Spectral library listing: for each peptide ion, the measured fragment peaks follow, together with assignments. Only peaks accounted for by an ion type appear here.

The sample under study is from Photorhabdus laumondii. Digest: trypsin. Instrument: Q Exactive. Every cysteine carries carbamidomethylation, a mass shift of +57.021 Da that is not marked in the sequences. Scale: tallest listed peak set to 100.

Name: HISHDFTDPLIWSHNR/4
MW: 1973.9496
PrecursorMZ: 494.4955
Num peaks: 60
159.092 54 Imm-W
173.129 5 int(IS-28)
175.119 11 y1
183.150 18 int(PL-28)
185.093 1 int(DP-28)
201.123 5 int(IS)
211.144 14 int(PL)
213.087 1 int(DP)
213.615 8 y3^2
223.156 9 a2
225.098 4 int(SH)
235.108 7 int(DF-28)
238.124 16 b4^2
251.150 9 b2
257.130 6 y4^2
263.104 3 int(DF)
272.135 3 y2-17
289.162 8 y2
295.638 32 b5^2
314.134 1 int(TDP)
320.171 1 b3-18
324.228 3 int(PLI)
326.173 6 int(DPL)
338.182 1 b3
340.126 4 int(SHD)
341.523 3 y8^3
341.657 13 y5-17^2
350.170 9 y5^2
369.173 9 b6^2
406.711 5 y6^2
409.198 3 y3-17
410.690 7 b7-18^2
419.695 2 b7^2
426.222 22 y3
453.216 3 int(ISHD)
468.204 27 b8-18^2
475.241 4 b4
477.210 100 b8^2
496.228 5 y4-17
511.784 15 y8^2
512.293 5 y8^2 iso1
513.253 61 y4
516.732 7 b9-18^2
525.737 46 b9^2
582.277 10 b10^2
590.269 10 b5
619.815 1 y10^2
638.825 1 b11^2
681.322 4 y5-18
682.308 8 y5-17
699.333 92 y5
737.339 3 b6
812.417 30 y6
838.387 2 b7
925.498 5 y7
935.398 6 b8-18
953.412 38 b8
1022.554 6 y8
1050.467 3 b9
1163.555 7 b10
Assignment confidence: 99%

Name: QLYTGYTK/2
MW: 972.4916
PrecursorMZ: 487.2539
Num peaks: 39
74.061 11 Imm-T
84.045 13 Imm-Q-17
84.082 13 Imm-K-17
86.097 14 Imm-L/I
101.072 13 a1
101.108 2 Imm-K
129.103 22 y1-18
130.087 11 y1-17
136.076 100 Imm-Y
147.113 26 y1
214.155 30 a2
224.139 16 b2-18
225.123 6 b2-17
230.151 8 y2-18
237.123 9 int(YT-28)
242.150 6 b2
247.109 2 int(YT-18)
248.161 29 y2
265.118 10 int(YT)
304.131 3 int(YTG-18)
322.139 6 int(YTG)
357.677 4 y6-18^2
366.682 5 y6^2
387.203 3 b3-18
388.189 3 b3-17
411.225 6 y3
423.188 3 int(TGYT)
468.246 32 y4
478.248 57 precursor-18^2
489.239 3 b4-17
545.272 8 b5-18
546.266 1 b5-18 iso1
551.288 3 y5-18
569.294 42 y5
708.336 9 b6-18
714.348 4 y6-18
732.357 38 y6
809.380 3 b7-18
845.441 4 y7
Assignment confidence: 99%

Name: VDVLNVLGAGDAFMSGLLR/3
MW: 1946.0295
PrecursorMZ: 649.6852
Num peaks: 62
171.113 5 int(LG)
173.056 1 int(GD)
175.119 19 y1
185.165 6 int(VL-28)
186.088 3 int(GAG)
186.124 6 int(NV-28)
187.108 6 a2
191.118 5 int(AF-28)
213.160 5 int(VL)
214.119 7 int(NV)
215.103 13 b2
219.113 3 int(AF)
228.134 8 int(LN)
242.150 2 int(LGA)
244.093 10 int(AGD)
251.121 8 int(FM-28)
258.146 3 int(SGL)
271.178 5 y2-17
279.116 3 int(FM)
286.176 3 a3
288.203 10 y2
301.114 11 int(GAGD)
314.171 19 b3
327.203 15 int(VLN)
401.287 5 y3
412.230 1 y7^2
426.272 5 int(VLNV)
427.255 5 b4
442.227 7 int(DVLN)
458.309 33 y4
523.284 1 b5-18
524.272 9 b5-17
528.312 2 y5-17
541.299 23 b5
545.341 100 y5
588.796 1 y12-18^2
612.372 3 a6
622.358 1 b6-18
623.340 11 b6-17
640.367 29 b6
658.372 3 y6-18
659.352 3 y6-17
676.382 97 y6
736.425 5 b7-17
753.450 8 b7
793.446 4 b8-17
823.450 65 y7
864.479 3 b9-17
881.519 6 b9
894.488 21 y8
938.525 1 b10
1009.515 10 y9
1048.525 2 y10-18
1053.557 7 b11
1066.537 21 y10
1107.578 4 b12-17
1124.597 10 b12
1137.582 5 y11
1176.587 3 y12-18
1194.595 23 y12
1271.669 1 b13
1307.685 6 y13
Assignment confidence: 99%

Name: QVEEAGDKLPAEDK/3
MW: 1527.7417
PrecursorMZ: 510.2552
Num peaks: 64
129.103 53 y1-18
130.087 10 y1-17
141.102 2 int(PA-28)
147.113 18 y1
169.097 6 int(PA)
173.092 2 int(EA-28)
183.078 2 int(EA-18)
200.140 17 a2
201.087 2 int(EA)
210.124 10 b2-18
211.108 15 b2-17
228.135 5 b2
229.118 2 int(VE)
231.098 4 int(EE-28)
241.082 9 int(EE-18)
244.093 3 int(AGD)
244.130 7 y2-18
245.114 2 y2-17
259.092 13 int(EE)
262.140 31 y2
280.140 21 y5^2
298.140 9 int(PAE)
301.150 2 int(GDK)
312.119 4 int(EEA-18)
330.130 3 int(EEA)
336.682 2 y6^2
339.167 4 b3-18
340.149 9 b3-17
372.187 5 int(AGDK)
373.173 8 y3-18
391.182 8 y3
400.729 3 y7^2
413.167 17 int(PAED)
414.234 4 int(GDKL)
458.244 2 y8^2
462.220 12 y4
468.213 8 b4-18
469.194 8 b4-17
476.740 11 b9-18^2
486.754 10 y9^2
504.252 23 precursor-18^3
522.274 25 y10^2
539.245 5 b5-18
540.233 5 b5-17
541.261 7 y5-18
559.273 100 y5
577.789 9 y11-18^2
586.793 12 y11^2
596.269 4 b6-18
597.264 2 b6-18 iso1
625.307 2 b12-18^2
642.309 15 y12-18^2
651.315 23 y12^2
654.348 2 y6-18
672.357 16 y6
682.823 2 b13-18^2
700.853 4 y13^2
711.292 19 b7-18
800.453 4 y7
839.392 10 b8-18
915.478 2 y8
953.453 3 b9-17
972.499 5 y9
1043.539 4 y10
Assignment confidence: 99%